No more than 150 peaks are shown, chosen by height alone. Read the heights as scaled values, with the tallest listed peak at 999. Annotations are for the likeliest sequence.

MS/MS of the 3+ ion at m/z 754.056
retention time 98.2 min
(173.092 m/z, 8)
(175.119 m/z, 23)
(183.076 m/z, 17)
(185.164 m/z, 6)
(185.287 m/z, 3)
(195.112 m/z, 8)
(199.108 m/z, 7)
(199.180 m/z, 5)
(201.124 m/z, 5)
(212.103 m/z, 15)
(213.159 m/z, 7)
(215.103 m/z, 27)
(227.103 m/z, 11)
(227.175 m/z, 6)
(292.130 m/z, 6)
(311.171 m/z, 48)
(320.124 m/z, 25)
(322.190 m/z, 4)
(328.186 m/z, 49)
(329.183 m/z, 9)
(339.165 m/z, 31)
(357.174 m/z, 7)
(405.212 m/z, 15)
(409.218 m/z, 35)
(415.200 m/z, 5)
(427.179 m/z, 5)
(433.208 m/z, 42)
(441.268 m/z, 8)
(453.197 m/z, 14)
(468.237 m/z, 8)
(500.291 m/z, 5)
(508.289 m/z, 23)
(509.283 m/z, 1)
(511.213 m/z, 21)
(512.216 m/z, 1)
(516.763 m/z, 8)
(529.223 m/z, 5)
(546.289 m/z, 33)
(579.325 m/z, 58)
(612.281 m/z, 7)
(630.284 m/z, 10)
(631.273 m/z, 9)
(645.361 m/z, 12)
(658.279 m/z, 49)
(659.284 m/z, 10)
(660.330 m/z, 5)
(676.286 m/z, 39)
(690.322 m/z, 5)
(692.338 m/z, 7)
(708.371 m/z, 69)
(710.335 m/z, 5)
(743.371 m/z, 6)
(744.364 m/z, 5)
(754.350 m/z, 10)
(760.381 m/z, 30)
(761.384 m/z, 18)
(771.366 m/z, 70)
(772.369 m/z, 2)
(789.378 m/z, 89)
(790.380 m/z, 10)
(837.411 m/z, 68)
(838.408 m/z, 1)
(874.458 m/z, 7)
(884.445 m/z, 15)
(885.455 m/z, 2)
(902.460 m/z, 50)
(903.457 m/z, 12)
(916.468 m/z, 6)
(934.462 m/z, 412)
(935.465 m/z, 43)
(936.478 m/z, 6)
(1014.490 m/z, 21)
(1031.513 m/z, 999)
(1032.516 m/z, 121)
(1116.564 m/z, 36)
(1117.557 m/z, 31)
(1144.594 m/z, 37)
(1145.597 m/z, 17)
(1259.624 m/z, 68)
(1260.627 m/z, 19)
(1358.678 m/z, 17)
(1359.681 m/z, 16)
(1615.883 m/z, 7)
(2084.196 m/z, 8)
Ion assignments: 173.092 a2, 175.119 y1, 183.076 b2-H2O, 185.164 internal-IV-CO, 195.112 internal-PP, 199.108 internal-PE-CO, 199.180 internal-II-CO, 213.159 internal-IV, 215.103 internal-VN[+0.9840], 227.103 internal-PE, 227.175 internal-II, 320.124 internal-N[+0.9840]GF, 322.190 y2, 328.186 internal-IVD, 329.183 a4, 339.165 b4-H2O, 357.174 b4, 405.212 internal-AVSF, 409.218 y3, 427.179 internal-PEEA, 433.208 internal-N[+0.9840]GFI, 441.268 internal-IIVD, 453.197 internal-PPEE, 508.289 y4, 511.213 b6-H2O, 512.216 b6-H2O M+1, 529.223 b6, 579.325 y5, 658.279 b7-H2O, 659.284 b7-H2O M+1, 676.286 b7, 708.371 y6, 761.384 a8, 771.366 b8-H2O, 772.369 b8-H2O M+1, 789.378 b8, 790.380 b8 M+1, 837.411 y7, 838.408 y7 M+1, 884.445 b9-H2O, 885.455 b9-H2O M+1, 902.460 b9, 903.457 b9 M+1, 934.462 y8, 935.465 y8 M+1, 1014.490 y9-NH3, 1031.513 y9, 1032.516 y9 M+1, 1116.564 b11, 1144.594 y10, 1145.597 y10 M+1, 1259.624 y11, 1260.627 y11 M+1, 1358.678 y12, 1359.681 y12 M+1
Peptide call: EAGVN[+0.9840]GFIIVDLPPEEAVSFR, very likely, 95%
Elemental formula: C103H158N24O33; Matched intensity: 90%; Source protein: Tryptophan synthase (SMACR_08139, A0A8S8ZDN7); Residues: 120-140; Residues the ladder does not order: E1-V4, N5-G6

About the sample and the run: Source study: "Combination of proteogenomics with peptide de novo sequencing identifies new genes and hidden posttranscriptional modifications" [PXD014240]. The sample under study is from Sordaria macrospora. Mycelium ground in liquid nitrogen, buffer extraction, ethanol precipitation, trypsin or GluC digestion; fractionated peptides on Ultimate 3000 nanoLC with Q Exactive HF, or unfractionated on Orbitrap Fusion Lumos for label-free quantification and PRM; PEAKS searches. Experimental condition: strain: R19027 (wild type); genotype: wild type; genome: PRJNA391581; material: mycelium; time: 7 days; medium: BMM liquid medium; method: trypsin digestion, pH 8. Protease used: trypsin.